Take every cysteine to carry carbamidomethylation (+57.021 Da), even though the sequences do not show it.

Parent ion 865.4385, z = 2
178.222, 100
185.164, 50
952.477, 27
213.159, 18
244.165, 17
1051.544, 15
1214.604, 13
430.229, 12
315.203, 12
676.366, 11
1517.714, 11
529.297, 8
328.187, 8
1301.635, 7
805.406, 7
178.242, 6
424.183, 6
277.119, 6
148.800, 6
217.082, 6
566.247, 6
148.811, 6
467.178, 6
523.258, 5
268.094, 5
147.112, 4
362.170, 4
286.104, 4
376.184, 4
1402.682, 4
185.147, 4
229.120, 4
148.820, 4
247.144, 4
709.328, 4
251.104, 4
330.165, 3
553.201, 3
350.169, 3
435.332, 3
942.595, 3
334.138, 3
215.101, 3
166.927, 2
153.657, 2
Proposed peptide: VIDTSYVFEFVDAPK
Confidence: high
Runners-up: nothing close
Calculated monoisotopic mass: 1728.8611 Da
Precursor error: +0.8 ppm
Share of listed intensity explained: 64%
Observed mass: 1728.862 Da
Residues whose order the peaks leave open: V1-I2
Annotation:
147.112 y1
244.165 y2
315.203 y3
430.229 y4
529.297 y5
676.366 y6
805.406 y7
952.477 y8
1051.544 y9
1214.604 y10
1301.635 y11
1402.682 y12
1517.714 y13
213.159 b2
328.187 b3
185.164 a2
215.101 int. VD
217.082 int. DT
229.120 int. ID
247.144 int. VF
251.104 int. SY
277.119 int. FE
330.165 int. IDT
350.169 int. SYV
362.170 int. FVD
376.184 int. VFE
424.183 int. FEF
467.178 int. DTSY
523.258 int. VFEF

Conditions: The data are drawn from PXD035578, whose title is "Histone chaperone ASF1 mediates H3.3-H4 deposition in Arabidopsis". Source species: Arabidopsis thaliana. The study asks whether the Arabidopsis histone chaperone ASF1 works with the HIRA (H3.3) or CAF-1 (H3.1) deposition pathway. Immunoprecipitation-mass spectrometry of tagged ASF1A and ASF1B from inflorescences identified interacting proteins, alongside genetic, chromatin and transcriptomic analyses of asf1 mutants. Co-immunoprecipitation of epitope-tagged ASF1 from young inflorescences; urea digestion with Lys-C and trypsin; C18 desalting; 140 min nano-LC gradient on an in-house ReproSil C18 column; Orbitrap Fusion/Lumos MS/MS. Recorded for this sample: strain: Col-0; method: IP-MS, 140 min gradient, Orbitrap. The peptides result from digestion with trypsin. Ion dissociation was performed by HCD.